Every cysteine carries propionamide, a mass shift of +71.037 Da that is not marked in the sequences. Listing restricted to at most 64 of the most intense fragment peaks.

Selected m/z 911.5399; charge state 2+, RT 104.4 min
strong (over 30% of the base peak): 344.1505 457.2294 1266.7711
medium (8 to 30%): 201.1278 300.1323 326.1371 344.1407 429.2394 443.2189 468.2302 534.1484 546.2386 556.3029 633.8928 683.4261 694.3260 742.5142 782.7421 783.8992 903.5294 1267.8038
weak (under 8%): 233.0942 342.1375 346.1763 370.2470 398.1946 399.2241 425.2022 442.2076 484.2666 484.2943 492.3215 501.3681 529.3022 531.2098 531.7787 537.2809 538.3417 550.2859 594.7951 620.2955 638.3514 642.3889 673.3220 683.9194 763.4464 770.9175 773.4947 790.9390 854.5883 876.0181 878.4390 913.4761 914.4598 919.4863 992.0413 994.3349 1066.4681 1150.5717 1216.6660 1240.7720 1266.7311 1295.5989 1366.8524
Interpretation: DLDIVPSDIIAGLVLLR, probability 0.90
Elemental formula: C83H144N20O25 | Calculated mass: 1821.0612 Da | Precursor mass error: +2.2 ppm | Explained intensity: 33% | Backbone bonds with an ion: 4 of 16 | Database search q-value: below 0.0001 | From protein: Diacylglycerol lipase-alpha (DAGLA, Q9Y4D2) | Location: 228-244 | Protein's organism: Homo sapiens | Stretches of unproven order: D1-D3, P6-I9, I10-R17
Identified fragments: 854.5883 is y(8), 1266.7711 is y(12), 633.8928 is y(12)^2+, 683.4261 is y(13)^2+, 344.1407 is b(3), 457.2294 is b(4), 556.3029 is b(5), 326.1371 is b(3)-18

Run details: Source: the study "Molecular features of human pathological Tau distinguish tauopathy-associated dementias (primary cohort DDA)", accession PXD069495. The specimen is from Homo sapiens. Sample conditions: material: cerebral cortex; clinical group: Alzheimer disease; extract: sarkosyl-insoluble fraction. The protease used was trypsin. Instrument | timsTOF Pro.